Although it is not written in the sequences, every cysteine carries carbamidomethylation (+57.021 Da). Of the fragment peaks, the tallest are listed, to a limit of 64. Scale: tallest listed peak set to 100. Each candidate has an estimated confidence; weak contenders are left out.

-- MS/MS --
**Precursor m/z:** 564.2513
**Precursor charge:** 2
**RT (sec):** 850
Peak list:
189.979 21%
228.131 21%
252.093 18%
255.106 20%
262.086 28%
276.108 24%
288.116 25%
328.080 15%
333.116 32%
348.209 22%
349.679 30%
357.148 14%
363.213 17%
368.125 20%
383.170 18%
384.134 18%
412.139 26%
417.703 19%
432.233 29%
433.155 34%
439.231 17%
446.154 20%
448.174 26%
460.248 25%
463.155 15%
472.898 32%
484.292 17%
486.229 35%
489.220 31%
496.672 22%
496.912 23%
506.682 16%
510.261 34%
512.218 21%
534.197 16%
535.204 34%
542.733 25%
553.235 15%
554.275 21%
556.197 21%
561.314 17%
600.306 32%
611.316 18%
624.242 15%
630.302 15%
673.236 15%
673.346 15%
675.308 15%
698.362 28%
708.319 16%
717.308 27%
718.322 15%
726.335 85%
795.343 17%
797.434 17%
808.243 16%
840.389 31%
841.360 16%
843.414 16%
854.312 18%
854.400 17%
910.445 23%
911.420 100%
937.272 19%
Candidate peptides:
  TDANDTATYR (confident)
Modified residues: none; Explained intensity: 21%; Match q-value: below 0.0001; Protein match: Trans-feruloyl-CoA hydratase (CCNA_02484, A0A0H3C972); Residues: 2-11; Protein's organism: Caulobacter vibrioides; Measured neutral mass: 1126.488 Da; Order taken from the database: T1-D2, T8-R10
Fragment ions:
| m/z | ion |
|---|---|
| 288.116 | b3 |
| 439.231 | y3 |
| 510.261 | y4 |
| 611.316 | y5 |
| 708.319 | y6-H2O |
| 726.335 | y6 |
| 840.389 | y7 |
| 911.420 | y8 |

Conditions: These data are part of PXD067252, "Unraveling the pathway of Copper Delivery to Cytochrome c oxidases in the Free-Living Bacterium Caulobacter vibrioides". Biological source: Caulobacter vibrioides NA1000. Experimental condition: strain: NA1000; material: whole cells. Proteins were proteolysed with trypsin. Which instrument? timsTOF Pro.